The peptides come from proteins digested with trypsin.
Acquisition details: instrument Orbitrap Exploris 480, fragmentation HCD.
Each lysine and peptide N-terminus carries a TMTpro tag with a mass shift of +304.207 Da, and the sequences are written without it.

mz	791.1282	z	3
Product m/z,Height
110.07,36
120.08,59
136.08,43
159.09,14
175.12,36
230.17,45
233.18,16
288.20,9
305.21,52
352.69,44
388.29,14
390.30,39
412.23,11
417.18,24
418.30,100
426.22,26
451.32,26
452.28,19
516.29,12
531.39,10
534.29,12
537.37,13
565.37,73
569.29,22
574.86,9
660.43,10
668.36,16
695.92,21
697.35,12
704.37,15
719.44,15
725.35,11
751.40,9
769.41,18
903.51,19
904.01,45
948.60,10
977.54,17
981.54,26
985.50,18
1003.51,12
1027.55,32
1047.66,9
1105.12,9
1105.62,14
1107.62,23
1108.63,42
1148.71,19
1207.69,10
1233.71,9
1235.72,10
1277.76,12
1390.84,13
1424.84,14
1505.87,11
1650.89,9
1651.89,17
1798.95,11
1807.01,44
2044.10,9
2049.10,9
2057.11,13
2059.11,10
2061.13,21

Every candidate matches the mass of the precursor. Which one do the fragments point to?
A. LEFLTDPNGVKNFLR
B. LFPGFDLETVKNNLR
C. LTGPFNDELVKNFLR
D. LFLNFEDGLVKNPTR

B, that is, LFPGFDLETVKNNLR. Ion matches (b and y): 4 for A, 18 for B, 4 for C and 6 for D.

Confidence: 99%
Peak labels: b1 at 418.30, b2 at 565.37, immonium F at 120.08, whole tag at 305.21, y13²⁺ at 904.01, y13 at 1807.01, a1 at 390.30, y1 at 175.12, b6 at 981.54, PGFD internal at 417.18, y9²⁺ at 695.92, y7 at 1148.71, y14²⁺ at 977.54, b4 at 719.44, y9 at 1390.84, a2 at 537.37, y4 at 516.29, y8 at 1277.76, y10 at 1505.87, y5 at 948.60, y6 at 1047.66, y2 at 288.20, y7²⁺ at 574.86